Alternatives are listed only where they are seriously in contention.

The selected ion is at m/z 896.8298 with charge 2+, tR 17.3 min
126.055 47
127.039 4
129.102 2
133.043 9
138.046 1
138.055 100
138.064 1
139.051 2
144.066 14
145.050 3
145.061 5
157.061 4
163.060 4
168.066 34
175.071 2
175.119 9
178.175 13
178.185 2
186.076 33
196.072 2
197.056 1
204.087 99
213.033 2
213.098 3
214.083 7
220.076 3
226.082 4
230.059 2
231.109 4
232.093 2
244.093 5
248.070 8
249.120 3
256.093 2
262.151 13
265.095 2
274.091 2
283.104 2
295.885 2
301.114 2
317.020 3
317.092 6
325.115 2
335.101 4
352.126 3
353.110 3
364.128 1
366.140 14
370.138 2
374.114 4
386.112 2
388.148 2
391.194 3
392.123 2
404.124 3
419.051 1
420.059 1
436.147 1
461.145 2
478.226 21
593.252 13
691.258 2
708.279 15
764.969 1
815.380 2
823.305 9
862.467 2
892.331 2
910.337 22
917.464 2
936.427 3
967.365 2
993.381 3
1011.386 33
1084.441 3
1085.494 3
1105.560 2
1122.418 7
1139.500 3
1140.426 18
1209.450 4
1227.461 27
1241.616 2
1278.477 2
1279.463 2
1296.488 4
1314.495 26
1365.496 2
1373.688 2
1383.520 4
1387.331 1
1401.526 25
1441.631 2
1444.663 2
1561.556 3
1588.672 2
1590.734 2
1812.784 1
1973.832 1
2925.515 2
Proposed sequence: GSSC[Carbamidomethyl]SSSETSDDDSESR
Confidence: 99%
Formula: C63H101N21O38S
Calculated monoisotopic mass: 1791.6337 Da
Precursor error: +6.3 ppm
Cleavages seen: 15 of 16
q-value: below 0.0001
Measured neutral mass: 1791.645 Da
What each peak is: C(cam) immonium 133.043, b2 145.061, y1 175.119, b3-H2O 214.083, b3 232.093, y2 262.151, int. SSC[Carbamidomethyl]-H2O 317.092, int. SSC[Carbamidomethyl] 335.101, a4 364.128, b4-H2O 374.114, y3 391.194, b4 392.123, b5-H2O 461.145, y4 478.226, y5 593.252, y6-NH3 691.258, y6 708.279, y7 823.305, y8-H2O 892.331, y8 910.337, y9-H2O 993.381, y9 1011.386, y10-H2O 1122.418, y10 1140.426, y11-H2O 1209.450, y11 1227.461, y12-H2O 1296.488, y12 1314.495, y13-H2O 1383.520, y13 1401.526, y14 1561.556

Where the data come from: The study develops StrucGP, an algorithm for interpreting site-specific N-glycan structures on intact glycopeptides from tandem mass spectra. Intact glycopeptides from mouse brain, Drosophila cells and a mixture of four standard glycoproteins were analysed, using different combinations of desalting and enrichment columns and exoglycosidase digestions (sialidase, fucosidase, hexosaminidase, galactosidase) to validate the structure assignments. Conditions of this sample: organism: Mus musculus; material: brain; treatment: untreated; extract: MAX glycopeptide enrichment. Protease used: trypsin. Run on Orbitrap Fusion Lumos, fragmented with HCD.